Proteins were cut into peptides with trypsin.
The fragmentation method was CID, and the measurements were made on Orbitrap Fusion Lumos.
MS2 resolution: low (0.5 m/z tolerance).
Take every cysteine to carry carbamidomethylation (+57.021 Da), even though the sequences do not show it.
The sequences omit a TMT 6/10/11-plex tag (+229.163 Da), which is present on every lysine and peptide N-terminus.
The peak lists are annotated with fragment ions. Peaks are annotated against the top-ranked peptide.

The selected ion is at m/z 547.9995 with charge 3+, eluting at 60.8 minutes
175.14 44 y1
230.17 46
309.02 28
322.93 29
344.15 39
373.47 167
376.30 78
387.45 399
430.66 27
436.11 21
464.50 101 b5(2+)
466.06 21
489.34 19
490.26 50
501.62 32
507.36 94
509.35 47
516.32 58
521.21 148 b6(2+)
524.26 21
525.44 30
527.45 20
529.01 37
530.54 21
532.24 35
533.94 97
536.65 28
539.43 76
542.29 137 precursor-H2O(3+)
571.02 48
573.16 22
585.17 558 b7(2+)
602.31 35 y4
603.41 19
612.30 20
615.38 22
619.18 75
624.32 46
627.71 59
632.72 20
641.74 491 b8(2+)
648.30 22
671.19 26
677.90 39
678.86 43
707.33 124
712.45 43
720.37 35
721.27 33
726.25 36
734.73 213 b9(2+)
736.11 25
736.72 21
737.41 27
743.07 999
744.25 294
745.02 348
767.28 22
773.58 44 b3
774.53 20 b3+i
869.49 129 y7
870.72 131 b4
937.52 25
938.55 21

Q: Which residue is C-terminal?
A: Arginine, symbol R.

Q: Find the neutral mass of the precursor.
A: Take the m/z, subtract 1.00728, multiply what remains by 3, and you get 1640.977 Da.

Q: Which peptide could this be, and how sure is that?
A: GKEPGLQIWR, probability 99%